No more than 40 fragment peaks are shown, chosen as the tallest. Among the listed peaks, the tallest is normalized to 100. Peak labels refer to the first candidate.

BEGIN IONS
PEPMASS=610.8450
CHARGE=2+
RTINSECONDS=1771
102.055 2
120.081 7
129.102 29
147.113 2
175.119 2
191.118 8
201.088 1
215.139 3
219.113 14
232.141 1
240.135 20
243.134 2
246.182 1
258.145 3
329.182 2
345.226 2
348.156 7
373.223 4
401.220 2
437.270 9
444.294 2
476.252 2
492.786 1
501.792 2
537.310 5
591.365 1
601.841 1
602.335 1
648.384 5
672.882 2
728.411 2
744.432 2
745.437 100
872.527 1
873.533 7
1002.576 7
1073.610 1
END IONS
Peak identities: Imm-E = 102.055; Imm-F = 120.081; y1 = 175.119; a2 = 191.118; internal AE = 201.088; b2 = 219.113; y2 = 232.141; internal EK-H2O = 240.135; internal EK = 258.145; internal AEK = 329.182; y3 = 345.226; b3 = 348.156; y7++ = 373.223; internal PGFV = 401.220; y8++ = 437.270; y4 = 444.294; b4 = 476.252; y9-H2O++ = 492.786; y9++ = 501.792; y10++ = 537.310; y5 = 591.365; parent-H2O++ = 601.841; parent-NH3++ = 602.335; y6 = 648.384; y7-NH3 = 728.411; y7 = 745.437; y8 = 873.533; y9 = 1002.576; y10 = 1073.610
What it could be:
1. FAEKPGFVIGR (almost certain, 99%)
Modified residues: none
Elemental formula: C58H89N15O14
Theoretical neutral mass: 1219.6713 Da
Protein match: Small ribosomal subunit protein uS3 (rps3, Q6LXE7)
Species: Methanococcus maripaludis
Observed mass: 1219.675 Da
Cleavage: one end was not made by the enzyme
Order taken from the database: none

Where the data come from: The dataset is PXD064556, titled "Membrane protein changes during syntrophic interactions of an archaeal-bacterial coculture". Species listed for the study: Nitratidesulfovibrio vulgaris str. Hildenborough and Methanococcus maripaludis S2. Sample details: treatment: monoculture; material: whole cells; medium: CCMA medium, anaerobic, 37 °C; time: stationary phase. Cleavage enzyme: trypsin. Acquired on Orbitrap Exploris 480 with HCD.